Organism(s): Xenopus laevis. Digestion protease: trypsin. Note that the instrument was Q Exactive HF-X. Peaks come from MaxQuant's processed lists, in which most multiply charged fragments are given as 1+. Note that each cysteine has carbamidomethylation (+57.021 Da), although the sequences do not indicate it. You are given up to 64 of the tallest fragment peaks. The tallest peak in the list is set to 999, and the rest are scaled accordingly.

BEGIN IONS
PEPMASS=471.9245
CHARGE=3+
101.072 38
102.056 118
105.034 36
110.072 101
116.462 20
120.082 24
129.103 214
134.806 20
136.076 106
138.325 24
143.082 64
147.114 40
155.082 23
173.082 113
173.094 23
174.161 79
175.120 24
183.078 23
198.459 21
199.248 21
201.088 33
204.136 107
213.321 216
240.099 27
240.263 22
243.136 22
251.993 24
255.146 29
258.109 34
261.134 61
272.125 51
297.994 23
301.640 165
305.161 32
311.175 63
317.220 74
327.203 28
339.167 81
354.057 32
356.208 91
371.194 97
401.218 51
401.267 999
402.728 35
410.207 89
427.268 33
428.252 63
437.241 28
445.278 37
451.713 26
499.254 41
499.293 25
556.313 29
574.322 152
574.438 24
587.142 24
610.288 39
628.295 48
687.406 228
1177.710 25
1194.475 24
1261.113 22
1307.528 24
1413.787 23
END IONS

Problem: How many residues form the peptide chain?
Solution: 14 residues.

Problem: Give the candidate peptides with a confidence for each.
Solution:
  EAGVAAEVLEQLGK: 99%

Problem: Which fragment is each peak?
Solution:
* 101.072 = Imm-Q
* 102.056 = a1
* 129.103 = y1-H2O
* 147.114 = y1
* 173.094 = a2
* 183.078 = b2-H2O
* 201.088 = b2
* 204.136 = y2
* 240.099 = b3-H2O
* 258.109 = b3
* 272.125 = int. AAE
* 317.220 = y3
* 339.167 = b4-H2O
* 371.194 = int. LEQ
* 410.207 = b5-H2O
* 427.268 = y4-H2O
* 428.252 = y4-NH3
* 445.278 = y4
* 499.254 = b6
* 556.313 = y5-H2O
* 574.322 = y5
* 610.288 = b7-H2O
* 628.295 = b7
* 687.406 = y6